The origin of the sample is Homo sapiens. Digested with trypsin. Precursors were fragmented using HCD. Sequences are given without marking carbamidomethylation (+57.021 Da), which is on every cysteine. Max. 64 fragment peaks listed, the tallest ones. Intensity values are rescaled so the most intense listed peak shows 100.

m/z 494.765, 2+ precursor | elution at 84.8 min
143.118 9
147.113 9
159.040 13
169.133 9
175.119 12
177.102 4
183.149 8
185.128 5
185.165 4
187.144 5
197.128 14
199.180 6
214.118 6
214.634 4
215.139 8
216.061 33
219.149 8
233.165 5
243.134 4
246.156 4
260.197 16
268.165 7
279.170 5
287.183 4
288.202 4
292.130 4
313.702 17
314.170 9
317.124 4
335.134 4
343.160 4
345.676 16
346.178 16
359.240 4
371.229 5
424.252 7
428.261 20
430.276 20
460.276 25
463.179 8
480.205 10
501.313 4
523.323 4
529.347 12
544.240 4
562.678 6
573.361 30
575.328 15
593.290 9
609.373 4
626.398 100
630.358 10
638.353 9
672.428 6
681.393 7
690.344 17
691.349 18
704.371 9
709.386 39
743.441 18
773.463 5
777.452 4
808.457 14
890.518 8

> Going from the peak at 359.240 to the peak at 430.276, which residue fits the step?
A residue mass of 71.037, that of alanine (A), matches the observed gap of 71.036.

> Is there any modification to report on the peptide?
Yes, list carbamylation on the N-terminus and deamidation on N1.

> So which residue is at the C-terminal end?
Arginine, written R.

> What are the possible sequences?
{"[+43.0058]-N[+0.9840]GFPVALAR": "99%"}

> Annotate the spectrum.
159.040 [b_1], 175.119 [y_1], 216.061 [b_2], 246.156 [y_2], 268.165 [internal-PVA], 313.702 [y_6²⁺], 335.134 [a_3], 359.240 [y_3], 430.276 [y_4], 529.347 [y_5], 609.373 [y_6-NH3], 626.398 [y_6], 773.463 [y_7]

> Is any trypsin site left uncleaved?
No missed sites.

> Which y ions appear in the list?
y1, y2, y3, y4, y5, y6 and y7.

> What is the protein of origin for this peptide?
Myeloperoxidase (MPO, P05164), residues 220 to 228.

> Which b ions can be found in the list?
b1 and b2.